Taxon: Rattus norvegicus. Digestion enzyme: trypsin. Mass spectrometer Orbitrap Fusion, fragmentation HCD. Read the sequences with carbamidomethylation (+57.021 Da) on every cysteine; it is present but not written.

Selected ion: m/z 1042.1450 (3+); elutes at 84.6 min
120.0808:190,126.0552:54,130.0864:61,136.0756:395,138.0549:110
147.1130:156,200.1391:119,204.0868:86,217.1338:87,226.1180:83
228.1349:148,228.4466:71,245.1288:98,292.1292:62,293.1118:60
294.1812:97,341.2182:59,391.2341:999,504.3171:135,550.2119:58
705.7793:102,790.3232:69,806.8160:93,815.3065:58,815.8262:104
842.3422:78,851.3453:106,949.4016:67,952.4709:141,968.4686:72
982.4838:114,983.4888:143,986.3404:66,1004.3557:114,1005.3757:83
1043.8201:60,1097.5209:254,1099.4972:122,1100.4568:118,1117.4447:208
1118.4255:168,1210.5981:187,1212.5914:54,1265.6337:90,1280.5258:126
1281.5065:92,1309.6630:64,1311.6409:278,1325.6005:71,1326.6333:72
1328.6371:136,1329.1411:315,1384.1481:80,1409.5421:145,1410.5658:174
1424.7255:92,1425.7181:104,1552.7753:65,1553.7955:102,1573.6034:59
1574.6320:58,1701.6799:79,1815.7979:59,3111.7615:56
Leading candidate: TDCHGGMSGTIYEYGALTIDGEEYIPFK
How sure: very likely
Calculated monoisotopic mass: 3123.3842 Da | Mass error: +9.3 ppm | Explained intensity: 52% | Bonds covered: 15 of 27 | Species: Rattus norvegicus | Residues whose order the peaks leave open: T1-T10, Y12-E13, E22-Y24
Peaks accounted for: 147.1130 = y1; 294.1812 = y2; 391.2341 = y3; 504.3171 = y4; 982.4838 = y8; 1097.5209 = y9; 1210.5981 = y10; 1311.6409 = y11; 1424.7255 = y12; 1552.7753 = y14; 1004.3557 = b10; 1117.4447 = b11; 1409.5421 = b13; 815.3065 = b15++; 1100.4568 = b21++; 130.0864 = y1-NH3; 986.3404 = b10-H2O; 550.2119 = b11-H2O++; 217.1338 = internal-PF-CO; 245.1288 = internal-PF; 292.1292 = internal-YGA; 293.1118 = internal-YE; 120.0808 = imm(F); 136.0756 = imm(Y); 1425.7181 = y12 iso1